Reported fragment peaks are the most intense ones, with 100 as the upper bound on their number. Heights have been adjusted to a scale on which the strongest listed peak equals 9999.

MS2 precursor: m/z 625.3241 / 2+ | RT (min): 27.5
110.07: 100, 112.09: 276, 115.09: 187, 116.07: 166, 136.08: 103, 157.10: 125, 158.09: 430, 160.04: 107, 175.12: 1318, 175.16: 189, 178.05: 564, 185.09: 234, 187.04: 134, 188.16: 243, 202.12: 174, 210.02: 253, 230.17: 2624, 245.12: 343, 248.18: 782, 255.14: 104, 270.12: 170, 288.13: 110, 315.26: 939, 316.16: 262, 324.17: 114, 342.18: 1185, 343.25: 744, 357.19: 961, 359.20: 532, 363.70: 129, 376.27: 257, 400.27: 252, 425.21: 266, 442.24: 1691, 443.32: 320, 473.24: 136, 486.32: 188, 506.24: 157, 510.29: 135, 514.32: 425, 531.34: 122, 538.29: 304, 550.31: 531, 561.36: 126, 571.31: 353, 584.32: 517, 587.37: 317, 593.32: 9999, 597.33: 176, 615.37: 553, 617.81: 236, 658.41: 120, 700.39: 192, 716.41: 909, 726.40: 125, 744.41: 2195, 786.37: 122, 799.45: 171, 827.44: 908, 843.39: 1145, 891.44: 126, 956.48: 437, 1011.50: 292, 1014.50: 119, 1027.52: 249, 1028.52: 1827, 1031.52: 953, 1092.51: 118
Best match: [+229.1629]-IGNTEM[+15.9949]PSR
Match confidence: 0.99
Lower-ranked matches: none in contention
Mods: a TMT 6/10/11-plex tag on the N-terminus and oxidation on M6 | Intensity explained: 68% | Precursor neutral mass: 1248.634 Da
Fragment matches: immonium R-NH3 at 112.09, y1-NH3 at 158.09, y1 at 175.12, whole tag at 230.17, y2-NH3 at 245.12, a1 at 315.26, y3-NH3 at 342.18, b1 at 343.25, y3 at 359.20, b2 at 400.27, y4-CH4SO at 442.24, a3 at 486.32, y4 at 506.24, b3 at 514.32, a4 at 587.37, prec-CH4SO(2+) at 593.32, b4 at 615.37, a5 at 716.41, b5-H2O at 726.40, b5 at 744.41, y7-CH4SO at 786.37, b6-CH4SO at 827.44, y8-CH4SO at 843.39, b6 at 891.44

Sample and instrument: enzyme=trypsin.